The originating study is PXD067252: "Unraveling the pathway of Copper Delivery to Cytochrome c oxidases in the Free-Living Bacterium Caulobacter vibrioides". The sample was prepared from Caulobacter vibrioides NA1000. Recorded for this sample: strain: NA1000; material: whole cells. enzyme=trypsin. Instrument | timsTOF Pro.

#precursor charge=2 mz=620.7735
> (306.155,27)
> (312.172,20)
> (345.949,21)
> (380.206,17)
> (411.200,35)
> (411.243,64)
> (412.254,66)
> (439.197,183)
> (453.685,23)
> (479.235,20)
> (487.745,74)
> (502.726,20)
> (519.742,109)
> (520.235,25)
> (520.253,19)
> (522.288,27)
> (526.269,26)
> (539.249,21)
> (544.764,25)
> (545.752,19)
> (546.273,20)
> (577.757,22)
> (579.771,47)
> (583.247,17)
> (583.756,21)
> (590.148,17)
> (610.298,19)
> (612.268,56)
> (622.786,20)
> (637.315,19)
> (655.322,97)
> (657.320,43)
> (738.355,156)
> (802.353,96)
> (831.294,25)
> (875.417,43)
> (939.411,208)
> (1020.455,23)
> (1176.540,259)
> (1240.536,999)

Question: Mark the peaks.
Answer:
  312.172 y2
  411.243 y3
  526.269 y4
  655.322 y5
  802.353 y6
  939.411 y7
  519.742 y8++
  439.197 b4
  637.315 y5-H2O
  738.355 y6-CH4SO
  875.417 y7-CH4SO
  1020.455 y8-H2O
  487.745 y8-CH4SO++
  411.200 a4
  612.268 parent-NH3++
  1240.536 parent

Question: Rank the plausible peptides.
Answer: SDVHM[Oxidation]EDVHR - secure

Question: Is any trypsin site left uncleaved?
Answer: No.